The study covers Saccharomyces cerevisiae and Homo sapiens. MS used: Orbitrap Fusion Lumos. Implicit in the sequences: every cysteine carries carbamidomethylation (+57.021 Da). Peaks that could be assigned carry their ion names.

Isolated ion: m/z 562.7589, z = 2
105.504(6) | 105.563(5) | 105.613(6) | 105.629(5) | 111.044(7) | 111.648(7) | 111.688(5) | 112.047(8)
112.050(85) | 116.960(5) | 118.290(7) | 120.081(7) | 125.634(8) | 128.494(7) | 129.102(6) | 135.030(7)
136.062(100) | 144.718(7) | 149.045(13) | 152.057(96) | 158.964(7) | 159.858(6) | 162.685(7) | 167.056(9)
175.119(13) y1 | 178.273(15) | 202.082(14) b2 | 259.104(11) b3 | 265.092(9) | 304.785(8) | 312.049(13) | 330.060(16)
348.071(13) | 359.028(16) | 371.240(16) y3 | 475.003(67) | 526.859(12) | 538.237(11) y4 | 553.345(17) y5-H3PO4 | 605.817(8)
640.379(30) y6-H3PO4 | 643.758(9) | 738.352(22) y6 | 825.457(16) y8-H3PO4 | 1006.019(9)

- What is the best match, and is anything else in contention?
  SNGQSLS[Phospho]PVR (prob. 99%)

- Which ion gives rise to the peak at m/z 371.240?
  The peak at m/z 371.240 is assigned to y3, which represents the last 3 residues (PVR), charge 1+.

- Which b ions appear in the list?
  b2 and b3.